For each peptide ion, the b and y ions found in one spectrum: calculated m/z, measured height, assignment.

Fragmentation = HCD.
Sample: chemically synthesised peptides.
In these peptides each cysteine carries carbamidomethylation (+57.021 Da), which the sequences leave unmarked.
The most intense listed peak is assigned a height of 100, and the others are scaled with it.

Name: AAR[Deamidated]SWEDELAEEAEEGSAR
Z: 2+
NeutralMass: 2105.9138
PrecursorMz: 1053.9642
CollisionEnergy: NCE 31
mzs: [143.081,175.119,300.167,387.199,390.210,519.252,648.295,719.332,848.374,977.417,1048.454,1161.538,1290.581,1405.608,1534.650,1720.730]
intensities: [13.0,10.0,25.0,8.0,22.0,11.0,9.0,33.0,29.0,52.0,100.0,44.0,12.0,48.0,41.0,10.0]
annotation: ["b2","y1","b3","b4","y4","y5","y6","y7","y8","y9","y10","y11","y12","y13","y14","y15"]

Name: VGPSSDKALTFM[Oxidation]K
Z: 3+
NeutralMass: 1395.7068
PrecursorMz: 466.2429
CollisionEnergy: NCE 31
mzs: [147.113,157.097,271.636,294.148,328.178,427.744,441.217,485.257,528.773,542.264,572.289,620.816,649.326,655.348,726.385,742.373,854.480,969.507,1056.539,1143.571]
intensities: [13.0,35.0,1.0,21.0,2.0,5.0,14.0,4.0,17.0,30.0,51.0,42.0,100.0,14.0,11.0,3.0,5.0,3.0,3.0,5.0]
annotation: ["y1","b2","y4++","y2","y5++","y7++","y3","y8++","y9++","y4","y10++","y11++","y12++","y5","y6","b8","y7","y8","y9","y10"]

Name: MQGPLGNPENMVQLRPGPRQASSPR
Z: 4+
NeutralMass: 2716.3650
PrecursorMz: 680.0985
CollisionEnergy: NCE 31
mzs: [175.119,260.106,272.172,317.128,526.783,598.657,641.671,674.022,712.036,731.043,768.738,801.089,801.433,820.096,862.782,897.481,1010.529,1096.061]
intensities: [5.1,15.4,1.3,6.4,2.6,3.8,1.3,56.4,12.8,41.0,10.3,25.6,30.8,100.0,5.1,2.6,2.6,1.3]
annotation: ["y1","b2","y2","b3","y10++","y16+++","y17+++","y18+++","y19+++","y20+++","y21+++","y22+++","y7","y23+++","y24+++","y16++","y18++","y20++"]

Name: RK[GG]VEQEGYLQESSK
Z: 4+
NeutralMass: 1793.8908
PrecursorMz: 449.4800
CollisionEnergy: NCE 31
mzs: [147.113,234.145,249.661,289.643,295.491,314.182,321.177,346.185,378.212,442.733,449.233,450.219,471.244,498.315,521.258,552.775,578.278,609.317,627.357,673.347,691.362,755.416,854.425,884.458,941.480,1104.543]
intensities: [28.0,25.0,2.0,4.0,2.0,8.0,46.0,6.0,9.0,14.0,15.0,100.0,42.0,14.0,7.0,37.0,49.0,6.0,17.0,7.0,25.0,10.0,3.0,12.0,36.0,15.0]
annotation: ["y1","y2","b3++","y5++","b6+++","b4++","y3","y6++","b5++","b6++","b10+++","y4","b7++","b3","b12+++","b8++","y5","b9++","b4","b10++","y6","b5","y7","b6","b7","b8"]